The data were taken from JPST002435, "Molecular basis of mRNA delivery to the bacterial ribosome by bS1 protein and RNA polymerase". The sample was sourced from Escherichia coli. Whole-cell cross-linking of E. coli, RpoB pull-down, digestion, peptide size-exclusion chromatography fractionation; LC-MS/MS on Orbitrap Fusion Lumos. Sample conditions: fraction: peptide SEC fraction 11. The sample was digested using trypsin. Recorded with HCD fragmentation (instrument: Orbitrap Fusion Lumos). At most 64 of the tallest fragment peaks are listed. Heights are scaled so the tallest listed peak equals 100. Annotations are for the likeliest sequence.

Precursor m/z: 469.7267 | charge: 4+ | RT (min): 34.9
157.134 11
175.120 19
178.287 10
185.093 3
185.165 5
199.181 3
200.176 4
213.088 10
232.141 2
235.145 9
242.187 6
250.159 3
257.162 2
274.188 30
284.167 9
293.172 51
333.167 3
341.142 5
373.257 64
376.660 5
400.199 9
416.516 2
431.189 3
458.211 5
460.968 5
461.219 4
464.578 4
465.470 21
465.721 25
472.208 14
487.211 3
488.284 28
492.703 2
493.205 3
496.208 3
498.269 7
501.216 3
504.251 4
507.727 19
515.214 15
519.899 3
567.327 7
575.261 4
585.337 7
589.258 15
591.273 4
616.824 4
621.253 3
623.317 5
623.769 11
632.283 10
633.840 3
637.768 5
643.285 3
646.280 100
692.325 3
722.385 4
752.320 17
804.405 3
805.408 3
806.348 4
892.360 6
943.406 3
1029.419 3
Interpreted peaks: 175.120 y(1) +R | 274.188 y(2) +V | 373.257 y(3) +V | 488.284 y(4) +D | 585.337 y(5) +P | 293.172 y(5)++ | 400.199 b(3) +YVH | 643.285 b(6) +GGE | 806.348 b(7) +Y | 943.406 b(8) +H | 472.208 b(8)++ | 507.727 b(9)++ +A | 589.258 b(10)++ +Y | 646.280 b(11)++ +N | 431.189 b(11)+++ | 752.320 b(13)++ +PD | 257.162 y(2)-NH3 | 567.327 y(5)-H2O | 284.167 y(5)-H2O++ | 637.768 b(11)-NH3++ | 235.145 a(2) | 465.470 p-NH3++++ | 185.093 int(PD-CO) | 213.088 int(PD) | 465.721 p-NH3++++ isotope
Candidate: YVHGGEYHAYNPDVVR (confident)
PTMs: none
Calculated mass: 1874.8700 Da
Error: +4.1 ppm
Bond coverage: 11 of 15
Protein match: Glutamate synthase [NADPH] large chain (gltB, P09831)
Position in protein: 786-801
Species: Escherichia coli
Precursor neutral mass: 1874.878 Da
Stretches of unproven order: Y1-H3, G4-E6